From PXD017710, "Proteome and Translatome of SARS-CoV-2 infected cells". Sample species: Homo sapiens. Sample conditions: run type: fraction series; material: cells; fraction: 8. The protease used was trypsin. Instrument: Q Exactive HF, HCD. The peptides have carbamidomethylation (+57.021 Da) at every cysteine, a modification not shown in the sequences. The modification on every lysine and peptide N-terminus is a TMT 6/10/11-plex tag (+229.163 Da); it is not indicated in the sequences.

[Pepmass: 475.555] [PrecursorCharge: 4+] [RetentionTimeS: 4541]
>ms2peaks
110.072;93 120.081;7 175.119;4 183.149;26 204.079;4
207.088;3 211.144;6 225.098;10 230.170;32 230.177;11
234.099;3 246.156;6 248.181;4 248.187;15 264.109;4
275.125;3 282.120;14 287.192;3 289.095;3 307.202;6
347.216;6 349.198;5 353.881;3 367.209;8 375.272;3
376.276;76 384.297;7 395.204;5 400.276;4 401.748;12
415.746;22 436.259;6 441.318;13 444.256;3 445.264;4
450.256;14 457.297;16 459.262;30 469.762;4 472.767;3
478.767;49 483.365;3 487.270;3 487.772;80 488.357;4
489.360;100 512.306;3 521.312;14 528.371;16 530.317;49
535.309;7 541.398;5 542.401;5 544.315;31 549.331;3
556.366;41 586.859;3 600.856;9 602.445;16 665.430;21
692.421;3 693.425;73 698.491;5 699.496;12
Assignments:
y1	376.28
y2	489.36
y3	602.45
y4	699.50
b1	287.19
b2	400.28
b3	457.30
b4	556.37
b5	693.43
b5^2	347.22
b6^2	415.75
b7^2	459.26
b8^2	487.77
b9^2	544.32
b10^2	600.86
b7-H2O^2	450.26
b8-H2O^2	478.77
b9-H2O^2	535.31
a4	528.37
a5	665.43
int LP-CO	183.15
int HS-H2O	207.09
int LP	211.14
int HS	225.10
int HSG-H2O	264.11
int HH	275.13
int HSG	282.12
int HSGI	395.20
imm. H	110.07
whole tag	230.17
Ranking: {"GLGVHHSGILPILK": "99%"}
PTMs: only the fixed ones | From protein: Superkiller complex protein 2 (SKIC2, Q15477) | Position in protein: 631-644 | Species: Homo sapiens | Measured neutral mass: 1898.191 Da | Residues the ladder does not order: none